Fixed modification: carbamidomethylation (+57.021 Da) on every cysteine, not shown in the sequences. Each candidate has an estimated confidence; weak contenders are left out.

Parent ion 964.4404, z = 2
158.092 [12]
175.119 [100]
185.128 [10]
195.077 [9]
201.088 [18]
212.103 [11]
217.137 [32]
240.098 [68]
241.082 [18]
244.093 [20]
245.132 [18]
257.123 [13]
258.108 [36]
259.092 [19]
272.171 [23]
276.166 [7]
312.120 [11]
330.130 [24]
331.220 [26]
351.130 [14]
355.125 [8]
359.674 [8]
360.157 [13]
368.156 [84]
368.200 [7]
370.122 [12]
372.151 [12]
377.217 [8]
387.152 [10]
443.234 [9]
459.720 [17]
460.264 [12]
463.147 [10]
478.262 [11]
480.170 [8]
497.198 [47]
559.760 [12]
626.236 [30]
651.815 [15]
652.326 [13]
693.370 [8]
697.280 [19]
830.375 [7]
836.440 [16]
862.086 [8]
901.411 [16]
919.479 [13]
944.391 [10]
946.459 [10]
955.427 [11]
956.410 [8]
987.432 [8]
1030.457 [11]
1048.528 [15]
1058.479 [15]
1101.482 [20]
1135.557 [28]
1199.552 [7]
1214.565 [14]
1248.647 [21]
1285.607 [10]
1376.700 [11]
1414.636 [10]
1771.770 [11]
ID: (pyro)-QQQEEALAEAEEEERR
Posterior probability: 99%
Lower-ranked matches: none found
Modifications: cyclisation to pyroglutamate on the N-terminus
Monoisotopic mass: 1926.8555 Da
Precursor mass error: +5.6 ppm
Intensity explained: 62%
Bonds covered: 9 of 15
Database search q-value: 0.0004
Species: Chlamydomonas reinhardtii
Order not fixed by the main ion series: Q1-Q2, A8-E13
Labelled peaks:
158.092 [12] = y(1)-NH3
175.119 [100] = y(1)
185.128 [10] = internal AL
195.077 [9] = n/a
201.088 [18] = internal EA
212.103 [11] = a(2)
217.137 [32] = n/a
240.098 [68] = b(2)
241.082 [18] = internal EE-H2O
244.093 [20] = n/a
245.132 [18] = n/a
257.123 [13] = internal QQ
258.108 [36] = internal QE
259.092 [19] = internal EE
272.171 [23] = n/a
276.166 [7] = n/a
312.120 [11] = internal EEA-H2O
330.130 [24] = internal EEA
331.220 [26] = y(2)
351.130 [14] = b(3)-NH3
355.125 [8] = n/a
359.674 [8] = n/a
360.157 [13] = n/a
368.156 [84] = b(3)
368.200 [7] = n/a
370.122 [12] = n/a
372.151 [12] = n/a
377.217 [8] = n/a
387.152 [10] = internal QEE
443.234 [9] = y(3)-NH3
459.720 [17] = n/a
460.264 [12] = y(3)
463.147 [10] = n/a
478.262 [11] = n/a
480.170 [8] = b(4)-NH3
497.198 [47] = b(4)
559.760 [12] = y(9)^2+
626.236 [30] = b(5)
651.815 [15] = y(11)^2+
652.326 [13] = n/a
693.370 [8] = n/a
697.280 [19] = b(6)
830.375 [7] = n/a
836.440 [16] = n/a
862.086 [8] = n/a
901.411 [16] = y(7)-NH3
919.479 [13] = n/a
944.391 [10] = n/a
946.459 [10] = n/a
955.427 [11] = precursor-H2O^2+
956.410 [8] = n/a
987.432 [8] = n/a
1030.457 [11] = n/a
1048.528 [15] = n/a
1058.479 [15] = n/a
1101.482 [20] = y(9)-NH3
1135.557 [28] = n/a
1199.552 [7] = n/a
1214.565 [14] = y(10)-NH3
1248.647 [21] = n/a
1285.607 [10] = y(11)-NH3
1376.700 [11] = n/a
1414.636 [10] = y(12)-NH3
1771.770 [11] = n/a

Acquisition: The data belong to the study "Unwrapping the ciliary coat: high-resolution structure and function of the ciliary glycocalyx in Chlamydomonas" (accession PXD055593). Sample: Chlamydomonas reinhardtii. The sample: strain: M32; genotype: wild type; material: isolated cilia. The protease here was trypsin. Fragmentation: HCD; instrument: Q Exactive HF.